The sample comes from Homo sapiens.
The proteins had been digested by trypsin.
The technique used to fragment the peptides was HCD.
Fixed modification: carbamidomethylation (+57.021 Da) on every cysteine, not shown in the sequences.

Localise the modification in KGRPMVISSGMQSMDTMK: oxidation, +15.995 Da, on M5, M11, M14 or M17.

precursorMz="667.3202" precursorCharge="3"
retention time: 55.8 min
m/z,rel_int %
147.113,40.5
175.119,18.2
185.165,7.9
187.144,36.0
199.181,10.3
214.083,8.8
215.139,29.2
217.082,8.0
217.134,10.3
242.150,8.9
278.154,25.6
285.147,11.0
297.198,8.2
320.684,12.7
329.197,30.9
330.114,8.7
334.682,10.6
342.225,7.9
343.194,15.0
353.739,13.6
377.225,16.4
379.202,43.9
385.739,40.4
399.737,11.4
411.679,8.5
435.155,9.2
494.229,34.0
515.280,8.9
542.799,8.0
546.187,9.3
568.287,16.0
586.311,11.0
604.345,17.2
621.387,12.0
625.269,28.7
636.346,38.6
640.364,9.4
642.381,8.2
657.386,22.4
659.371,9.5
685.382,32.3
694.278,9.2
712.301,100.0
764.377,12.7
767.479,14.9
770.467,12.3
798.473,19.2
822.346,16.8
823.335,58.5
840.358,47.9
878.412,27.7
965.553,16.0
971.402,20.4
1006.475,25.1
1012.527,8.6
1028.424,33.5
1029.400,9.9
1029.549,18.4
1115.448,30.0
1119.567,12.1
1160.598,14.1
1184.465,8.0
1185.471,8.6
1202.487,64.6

The modification is located at M5, i.e. KGRPM(ox)VISSGMQSMDTMK. It is M5, and not M11, that fits b_6 at 685.382, y_9 at 1028.424 and y_11 at 1202.487. The modification must be on M5, not on M14, to fit y_6 at 712.301, y_7 at 840.358 and y_11 at 1202.487. Modification at M5 explains y_6 at 712.301, y_7 at 840.358 and y_11 at 1202.487; modification at M17 does not.

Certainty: secure
Fragment assignments:
m/z 147.113: y_1
m/z 217.082: int DT
m/z 278.154: y_2
m/z 285.147: b_5-NH3 2+
m/z 334.682: b_6-NH3 2+
m/z 342.225: b_3
m/z 343.194: b_6 2+
m/z 379.202: y_3
m/z 399.737: b_7 2+
m/z 411.679: y_7-H2O 2+
m/z 435.155: int SMDT
m/z 494.229: y_4
m/z 515.280: b_10 2+
m/z 586.311: b_5
m/z 621.387: b_6-CH4SO
m/z 625.269: y_5
m/z 657.386: a_6
m/z 685.382: b_6
m/z 712.301: y_6
m/z 770.467: a_7
m/z 798.473: b_7
m/z 822.346: y_7-H2O
m/z 823.335: y_7-NH3
m/z 840.358: y_7
m/z 965.553: b_10-CH4SO
m/z 971.402: y_8
m/z 1012.527: b_10-NH3
m/z 1028.424: y_9
m/z 1029.549: b_10
m/z 1115.448: y_10
m/z 1160.598: b_11
m/z 1202.487: y_11